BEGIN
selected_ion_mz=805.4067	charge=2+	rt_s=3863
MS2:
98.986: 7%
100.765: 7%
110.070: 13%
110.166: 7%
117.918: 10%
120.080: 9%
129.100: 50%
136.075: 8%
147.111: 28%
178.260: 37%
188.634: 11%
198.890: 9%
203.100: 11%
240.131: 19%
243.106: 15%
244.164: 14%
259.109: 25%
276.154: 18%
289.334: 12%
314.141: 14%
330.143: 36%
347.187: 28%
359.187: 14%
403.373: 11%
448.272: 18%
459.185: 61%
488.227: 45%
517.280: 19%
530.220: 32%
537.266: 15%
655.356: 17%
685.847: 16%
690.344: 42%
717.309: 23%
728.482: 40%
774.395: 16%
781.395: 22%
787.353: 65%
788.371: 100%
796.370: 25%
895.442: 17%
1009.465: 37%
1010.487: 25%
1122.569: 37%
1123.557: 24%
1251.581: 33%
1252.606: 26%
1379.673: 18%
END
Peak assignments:
147.11: y1
448.27: y4
781.40: y7
895.44: y8
1122.57: y10
690.34: y12^2+
359.19: b3
488.23: b4
129.10: y1-H2O
203.10: a2
120.08: immonium F
Peptide candidates:
1) TEKEINNGEFTSIK - 90%
Calculated mass: 1608.7995 Da
Bond coverage: 7 of 13
Measured neutral mass: 1608.799 Da

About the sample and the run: The protease used was trypsin. Fragmentation mode: HCD.